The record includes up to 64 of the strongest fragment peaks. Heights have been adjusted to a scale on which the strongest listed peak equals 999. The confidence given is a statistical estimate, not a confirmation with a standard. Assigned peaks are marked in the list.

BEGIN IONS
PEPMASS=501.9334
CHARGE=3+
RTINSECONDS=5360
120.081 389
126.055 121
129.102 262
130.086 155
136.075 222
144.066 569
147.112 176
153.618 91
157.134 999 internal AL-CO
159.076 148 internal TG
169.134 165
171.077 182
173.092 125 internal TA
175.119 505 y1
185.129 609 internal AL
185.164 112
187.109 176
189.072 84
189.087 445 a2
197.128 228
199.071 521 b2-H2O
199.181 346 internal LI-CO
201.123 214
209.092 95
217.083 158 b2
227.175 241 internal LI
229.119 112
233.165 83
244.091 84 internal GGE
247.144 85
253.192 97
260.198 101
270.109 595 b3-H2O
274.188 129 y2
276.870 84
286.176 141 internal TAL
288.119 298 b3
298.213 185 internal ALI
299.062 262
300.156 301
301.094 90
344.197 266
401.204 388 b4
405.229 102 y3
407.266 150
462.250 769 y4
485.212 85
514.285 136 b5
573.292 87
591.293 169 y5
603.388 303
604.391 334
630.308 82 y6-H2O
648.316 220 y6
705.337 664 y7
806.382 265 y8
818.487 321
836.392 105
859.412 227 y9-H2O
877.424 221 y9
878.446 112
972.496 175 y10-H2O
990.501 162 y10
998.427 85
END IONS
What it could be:
#1 DTALILATGGEGMVR	99%
Monoisotopic mass: 1502.7763 Da
Stretches of unproven order: D1-T2

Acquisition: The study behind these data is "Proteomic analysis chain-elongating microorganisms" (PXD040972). The sample: organism: Clostridium kluyveri-dominated enrichment culture; material: cell pellet; medium: mineral medium. Protease used: trypsin. Tandem mass spectra were obtained on Q Exactive by means of HCD fragmentation.